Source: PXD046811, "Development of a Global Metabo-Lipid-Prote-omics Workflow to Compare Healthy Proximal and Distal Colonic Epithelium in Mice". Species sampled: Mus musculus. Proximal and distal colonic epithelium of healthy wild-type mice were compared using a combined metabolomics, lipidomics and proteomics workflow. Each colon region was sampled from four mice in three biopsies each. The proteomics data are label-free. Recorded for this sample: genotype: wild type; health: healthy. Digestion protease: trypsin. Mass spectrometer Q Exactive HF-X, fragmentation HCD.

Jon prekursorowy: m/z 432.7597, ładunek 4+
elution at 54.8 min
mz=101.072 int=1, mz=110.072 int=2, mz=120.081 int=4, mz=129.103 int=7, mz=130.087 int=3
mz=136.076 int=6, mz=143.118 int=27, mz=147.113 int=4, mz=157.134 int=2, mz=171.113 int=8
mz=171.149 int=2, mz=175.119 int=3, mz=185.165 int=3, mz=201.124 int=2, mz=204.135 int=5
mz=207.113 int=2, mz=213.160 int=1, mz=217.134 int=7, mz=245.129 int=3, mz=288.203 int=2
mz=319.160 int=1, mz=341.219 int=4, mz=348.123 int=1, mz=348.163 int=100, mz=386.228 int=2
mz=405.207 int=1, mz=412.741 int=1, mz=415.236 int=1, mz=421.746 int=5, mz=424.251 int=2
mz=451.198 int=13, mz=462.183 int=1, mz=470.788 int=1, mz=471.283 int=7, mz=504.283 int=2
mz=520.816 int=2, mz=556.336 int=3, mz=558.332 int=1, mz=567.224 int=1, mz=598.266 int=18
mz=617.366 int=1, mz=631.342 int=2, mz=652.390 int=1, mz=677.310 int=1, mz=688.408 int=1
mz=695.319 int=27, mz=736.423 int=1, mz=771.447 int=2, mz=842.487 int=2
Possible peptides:
1) VIQYLAVVASSHKGKK (99%)
Mass error: +0.2 ppm
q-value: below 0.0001
Source protein: Myosin-11 (Myh11, O08638)
Position in protein: 191-206
Organism: Mus musculus
Measured neutral mass: 1727.010 Da
Order not fixed by the main ion series: V1-I2, S10-K15
Ion assignments: imm Q (101.07); imm H (110.07); y1-H2O (129.10); y1-NH3 (130.09); imm Y (136.08); y1 (147.11); a2 (185.17); b2 (213.16); b3 (341.22); y7++ (386.23); y8-H2O++ (412.74); y8++ (421.75); y9++ (471.28); b4 (504.28); y10++ (520.82); y11++ (556.34); b5 (617.37); b6 (688.41); y7 (771.45); y8 (842.49)
Probable co-eluting peptide: GLPFGC(+57.02)SK (2+), giving b2 (171.11); b4 (415.24); y4 (451.20); y5 (598.27); y6 (695.32)